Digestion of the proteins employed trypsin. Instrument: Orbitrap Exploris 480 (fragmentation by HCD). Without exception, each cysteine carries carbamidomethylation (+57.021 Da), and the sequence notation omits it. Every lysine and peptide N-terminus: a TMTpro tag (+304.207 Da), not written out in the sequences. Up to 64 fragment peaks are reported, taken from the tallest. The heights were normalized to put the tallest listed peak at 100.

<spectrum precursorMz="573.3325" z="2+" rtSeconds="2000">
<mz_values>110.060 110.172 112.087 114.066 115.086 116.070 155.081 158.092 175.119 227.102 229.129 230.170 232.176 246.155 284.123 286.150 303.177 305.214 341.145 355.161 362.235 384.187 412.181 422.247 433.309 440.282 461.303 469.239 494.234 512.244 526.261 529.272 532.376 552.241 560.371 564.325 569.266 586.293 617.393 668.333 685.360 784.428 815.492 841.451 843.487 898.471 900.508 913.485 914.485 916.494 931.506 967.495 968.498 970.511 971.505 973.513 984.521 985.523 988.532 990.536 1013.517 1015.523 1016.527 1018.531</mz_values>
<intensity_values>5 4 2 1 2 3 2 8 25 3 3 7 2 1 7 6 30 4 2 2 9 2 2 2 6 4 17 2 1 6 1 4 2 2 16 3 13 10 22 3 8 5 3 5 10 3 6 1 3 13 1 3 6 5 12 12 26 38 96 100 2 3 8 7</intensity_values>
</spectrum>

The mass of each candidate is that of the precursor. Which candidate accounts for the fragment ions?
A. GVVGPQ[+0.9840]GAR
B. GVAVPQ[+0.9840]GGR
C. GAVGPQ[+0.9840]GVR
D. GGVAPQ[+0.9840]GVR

GVVGPQ[+0.9840]GAR (A). Compare the matched b and y ions: 13 for A, 5 for B, 3 for C and 3 for D.

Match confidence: high, 98%
What each peak is:
112.087 → Imm-R-17
158.092 → y1-17
175.119 → y1
229.129 → y2-17
246.155 → y2
284.123 → GPQ[+0.9840] internal
286.150 → y3-17
303.177 → y3
305.214 → intact tag
341.145 → GPQ[+0.9840]G internal
355.161 → PQ[+0.9840]GA internal
362.235 → b1
433.309 → a2
461.303 → b2
512.244 → y5-17
529.272 → y5
532.376 → a3
560.371 → b3
564.325 → precursor-18^2
569.266 → y6-17
586.293 → y6
617.393 → b4
668.333 → y7-17
685.360 → y7
784.428 → y8
815.492 → a6
843.487 → b6
900.508 → b7